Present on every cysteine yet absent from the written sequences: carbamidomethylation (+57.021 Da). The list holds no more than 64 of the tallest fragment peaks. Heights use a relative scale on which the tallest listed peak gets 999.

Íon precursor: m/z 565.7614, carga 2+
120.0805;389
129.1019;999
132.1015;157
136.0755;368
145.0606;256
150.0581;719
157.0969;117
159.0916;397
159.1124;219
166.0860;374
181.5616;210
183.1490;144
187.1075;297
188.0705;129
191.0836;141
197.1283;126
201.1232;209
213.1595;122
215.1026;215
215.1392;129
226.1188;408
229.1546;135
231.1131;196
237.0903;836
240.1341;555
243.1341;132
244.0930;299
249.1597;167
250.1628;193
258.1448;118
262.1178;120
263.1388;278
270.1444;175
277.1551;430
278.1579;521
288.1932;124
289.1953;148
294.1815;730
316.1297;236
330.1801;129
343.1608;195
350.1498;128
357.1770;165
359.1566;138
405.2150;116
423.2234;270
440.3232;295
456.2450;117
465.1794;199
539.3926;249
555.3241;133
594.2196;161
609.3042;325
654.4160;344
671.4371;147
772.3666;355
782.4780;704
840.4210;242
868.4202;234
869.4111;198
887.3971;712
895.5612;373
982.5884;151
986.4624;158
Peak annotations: Imm-F = 120.08, Imm-Y = 136.08, b2 = 145.06, Imm-W = 159.09, y1 = 166.09, b3-H2O = 226.12, y2-NH3 = 277.16, y2 = 294.18, b4 = 359.16, y3-H2O = 405.22, y3 = 423.22, int(DYW) = 465.18, int(DYWE) = 594.22, y4 = 609.30, y5 = 772.37, y6 = 887.40, y7 = 986.46
Peptide call: GSVDYWEKF
Probability: 99%
Modified residues: none | Formula: C54H71N11O16 | Mass error: +0.2 ppm | Bond coverage: 7 of 8 | Protein: eEF1A lysine and N-terminal methyltransferase (METTL13, Q8N6R0) | Protein's organism: Homo sapiens | Measured neutral mass: 1129.508 Da | Stretches of unproven order: G1-S2

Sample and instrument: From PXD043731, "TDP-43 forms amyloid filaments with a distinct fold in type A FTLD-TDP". Sample species: Homo sapiens. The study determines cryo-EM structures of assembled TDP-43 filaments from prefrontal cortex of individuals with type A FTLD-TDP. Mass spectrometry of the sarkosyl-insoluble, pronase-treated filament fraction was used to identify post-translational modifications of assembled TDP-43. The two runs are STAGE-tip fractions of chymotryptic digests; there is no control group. Proteolysis: chymotrypsin. Instrument: Orbitrap Eclipse (fragmentation by HCD).